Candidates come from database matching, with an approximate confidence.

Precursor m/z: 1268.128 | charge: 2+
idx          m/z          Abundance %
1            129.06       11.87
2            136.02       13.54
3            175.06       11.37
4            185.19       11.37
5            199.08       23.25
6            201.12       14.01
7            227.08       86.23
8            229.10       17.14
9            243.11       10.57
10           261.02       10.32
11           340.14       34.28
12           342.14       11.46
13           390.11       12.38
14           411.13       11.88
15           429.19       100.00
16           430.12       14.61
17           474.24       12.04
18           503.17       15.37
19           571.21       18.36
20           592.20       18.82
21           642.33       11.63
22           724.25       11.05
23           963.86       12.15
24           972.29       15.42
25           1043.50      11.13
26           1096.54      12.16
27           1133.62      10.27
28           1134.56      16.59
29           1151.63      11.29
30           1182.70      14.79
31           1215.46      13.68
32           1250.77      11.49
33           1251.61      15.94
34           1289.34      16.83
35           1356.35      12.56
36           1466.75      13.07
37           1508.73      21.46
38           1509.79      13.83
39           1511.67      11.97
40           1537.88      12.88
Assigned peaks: y4 at 429.19, b13 at 1508.73, y5 at 592.20, b5 at 571.21, b2 at 229.10, y11-NH3 at 1251.61, y4 M+1 at 430.12, a2 at 201.12, b13 M+1 at 1509.79, immonium Y at 136.02, y13 at 1537.88, y4-H2O at 411.13, b6 at 642.33, b3 at 342.14, y2-H2O at 185.19, b7-NH3 at 724.25
Proposed peptides:
#1 NNLDNAVEQLRQITGNYYPELA (prob. 0.90)
Modifications: none
Calculated mass: 2534.2401 Da
Matched intensity: 44%
Backbone bonds with an ion: 8 of 21
Measured neutral mass: 2534.241 Da
Specificity: one end was not made by the enzyme
Stretches of unproven order: D4-N5, V7-Q9, L10-I13, T14-Y17, P19-A22

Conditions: Protease used: trypsin. Recorded with HCD fragmentation (instrument: Orbitrap Fusion). Fragment tolerance: 0.5 m/z.